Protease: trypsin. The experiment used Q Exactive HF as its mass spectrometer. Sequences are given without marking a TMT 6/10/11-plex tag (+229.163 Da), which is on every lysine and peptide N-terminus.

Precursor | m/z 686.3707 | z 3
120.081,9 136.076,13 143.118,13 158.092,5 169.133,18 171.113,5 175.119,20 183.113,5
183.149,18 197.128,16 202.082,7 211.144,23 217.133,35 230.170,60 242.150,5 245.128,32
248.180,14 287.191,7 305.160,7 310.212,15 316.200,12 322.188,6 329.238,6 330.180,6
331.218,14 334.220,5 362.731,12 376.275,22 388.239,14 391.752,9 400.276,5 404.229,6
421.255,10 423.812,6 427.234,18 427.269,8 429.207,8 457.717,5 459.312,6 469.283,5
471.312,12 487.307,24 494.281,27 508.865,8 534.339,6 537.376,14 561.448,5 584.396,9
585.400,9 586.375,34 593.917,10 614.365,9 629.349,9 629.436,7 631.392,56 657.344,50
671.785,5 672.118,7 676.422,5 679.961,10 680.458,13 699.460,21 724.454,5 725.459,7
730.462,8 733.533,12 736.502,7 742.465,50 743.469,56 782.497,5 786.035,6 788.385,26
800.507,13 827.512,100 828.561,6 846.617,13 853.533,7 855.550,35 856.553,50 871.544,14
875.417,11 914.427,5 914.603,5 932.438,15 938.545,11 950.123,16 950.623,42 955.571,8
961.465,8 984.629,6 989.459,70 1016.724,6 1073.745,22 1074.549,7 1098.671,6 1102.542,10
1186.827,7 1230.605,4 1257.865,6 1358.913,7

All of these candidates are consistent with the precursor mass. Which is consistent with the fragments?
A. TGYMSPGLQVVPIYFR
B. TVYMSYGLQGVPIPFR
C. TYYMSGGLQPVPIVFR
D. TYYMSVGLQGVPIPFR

C
Looking at matched b and y ions, we get 4 for A, 3 for B, 18 for C and 7 for D.

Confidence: 0.99
Peak identities:
immonium F: 120.081
immonium Y: 136.076
y1-NH3: 158.092
y1: 175.119
int(SGG): 202.082
tag ion: 230.170
y2-NH3: 305.160
int(VPI): 310.212
y5 2+: 316.200
y2: 322.188
b1: 331.218
y3-NH3: 404.229
y3: 421.255
b2: 494.281
y4: 534.339
y5-NH3: 614.365
a3: 629.349
y5: 631.392
b3: 657.344
y6: 730.462
b4: 788.385
y7: 827.512
b5: 875.417
b6-H2O: 914.427
b6: 932.438
y8-NH3: 938.545
y8: 955.571
a7: 961.465
b7: 989.459
a8: 1074.549
b8: 1102.542
b9: 1230.605